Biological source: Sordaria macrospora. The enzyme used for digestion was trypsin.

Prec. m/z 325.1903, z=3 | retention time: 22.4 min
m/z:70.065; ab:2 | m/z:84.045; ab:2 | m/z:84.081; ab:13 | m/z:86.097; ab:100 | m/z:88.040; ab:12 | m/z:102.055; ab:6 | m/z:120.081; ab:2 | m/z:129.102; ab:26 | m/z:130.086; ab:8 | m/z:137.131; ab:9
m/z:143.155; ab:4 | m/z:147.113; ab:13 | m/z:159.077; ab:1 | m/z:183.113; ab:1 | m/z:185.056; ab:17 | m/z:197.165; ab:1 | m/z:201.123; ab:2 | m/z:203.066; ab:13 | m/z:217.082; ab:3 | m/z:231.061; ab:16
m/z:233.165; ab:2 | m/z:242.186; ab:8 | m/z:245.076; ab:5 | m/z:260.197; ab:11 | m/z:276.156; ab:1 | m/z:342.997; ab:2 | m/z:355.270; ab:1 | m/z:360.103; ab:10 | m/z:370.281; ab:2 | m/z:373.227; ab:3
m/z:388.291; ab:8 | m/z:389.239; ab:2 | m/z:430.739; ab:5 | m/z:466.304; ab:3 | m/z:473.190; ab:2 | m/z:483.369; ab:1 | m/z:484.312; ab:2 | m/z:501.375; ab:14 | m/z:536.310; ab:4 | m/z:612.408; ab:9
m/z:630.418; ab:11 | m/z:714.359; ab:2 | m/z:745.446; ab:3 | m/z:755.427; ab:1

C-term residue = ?
Lysine, written K.

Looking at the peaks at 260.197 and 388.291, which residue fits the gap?
Measured gap 128.094 versus residue mass 128.095: a match to lysine (K).

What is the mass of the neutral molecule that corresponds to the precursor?
Multiplying (m/z − 1.00728) by 3 gives a neutral mass of 972.549 Da.

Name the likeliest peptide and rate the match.
  IDDELKLK, probability 99%

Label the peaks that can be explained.
84.045 -> immonium E-18, 84.081 -> immonium K-17, 86.097 -> immonium L/I, 88.040 -> immonium D, 102.055 -> immonium E, 129.102 -> y1-18, 130.086 -> y1-17, 147.113 -> y1, 201.123 -> a2, 203.066 -> int. DD-28, 217.082 -> int. DE-28, 231.061 -> int. DD, 242.186 -> y2-18, 245.076 -> int. DE, 260.197 -> y2, 355.270 -> int. LKL, 360.103 -> int. DDE, 370.281 -> y3-18, 373.227 -> y6^2, 388.291 -> y3, 430.739 -> y7^2, 473.190 -> b4, 484.312 -> int. ELKL, 501.375 -> y4, 612.408 -> y5-18, 630.418 -> y5, 745.446 -> y6